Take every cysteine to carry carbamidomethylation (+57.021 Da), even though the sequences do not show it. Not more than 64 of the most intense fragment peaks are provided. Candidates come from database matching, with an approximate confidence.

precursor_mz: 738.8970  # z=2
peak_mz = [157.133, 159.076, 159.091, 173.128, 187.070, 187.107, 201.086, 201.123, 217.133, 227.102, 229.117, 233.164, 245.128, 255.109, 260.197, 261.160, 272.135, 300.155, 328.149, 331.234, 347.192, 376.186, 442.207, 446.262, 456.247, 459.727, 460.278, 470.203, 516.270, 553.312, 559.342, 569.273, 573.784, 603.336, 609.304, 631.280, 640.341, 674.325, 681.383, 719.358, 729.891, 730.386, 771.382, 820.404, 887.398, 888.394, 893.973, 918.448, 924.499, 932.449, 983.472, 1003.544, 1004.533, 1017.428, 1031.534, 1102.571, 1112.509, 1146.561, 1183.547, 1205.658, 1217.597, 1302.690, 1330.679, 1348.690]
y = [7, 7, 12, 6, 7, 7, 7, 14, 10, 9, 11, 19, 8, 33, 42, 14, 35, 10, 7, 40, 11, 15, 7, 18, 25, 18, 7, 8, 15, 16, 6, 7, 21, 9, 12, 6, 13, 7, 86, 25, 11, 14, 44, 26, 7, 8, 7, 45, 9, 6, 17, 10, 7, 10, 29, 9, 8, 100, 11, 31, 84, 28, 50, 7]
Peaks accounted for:
260.197	y2
331.234	y3
446.262	y4
559.342	y5
1205.658	y11
603.336	y11++
681.383	y12++
272.135	b2
553.312	b5
640.341	b6
771.382	b7
918.448	b8
459.727	b8++
1031.534	b9
516.270	b9++
1146.561	b10
573.784	b10++
1217.597	b11
609.304	b11++
1330.679	b12
255.109	b2-NH3
1003.544	a9
1302.690	a12
729.891	p-H2O++
730.386	p-NH3++
159.076	internal-DA-CO
173.128	internal-LS-CO
187.070	internal-DA
201.123	internal-LS
229.117	internal-LD
300.155	internal-LDA
376.186	internal-FLD
ID: DRPALSMFLDALK, probability 0.99
Modified residues: none; Formula: C66H109N17O19S; Precursor error: -0.8 ppm; Explained intensity: 72%; Bond coverage: 10 of 12; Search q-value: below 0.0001; Protein match: Cysteine synthase (cysM, O67507); Residues: 66-78; Organism: Aquifex aeolicus; Order taken from the database: P3-L5
Probably co-isolated: LFTTPEGWVAEYTGSDIAEK (3+, m/z 738.69): b2 261.160, y3 347.192, y4 460.278, y7 719.358, y8 820.404, b8 932.449, y9 983.472, y10 1112.509, y11 1183.547

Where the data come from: Source organism: Aquifex aeolicus. The sample: strain: VF5; material: cells; medium: SME mineral medium with thiosulfate under H2/CO2; time: late exponential phase; extract: total protein extract (5% SDS), S-Trap digestion. Digestion: trypsin. Mass spectrometer Q Exactive, fragmentation HCD.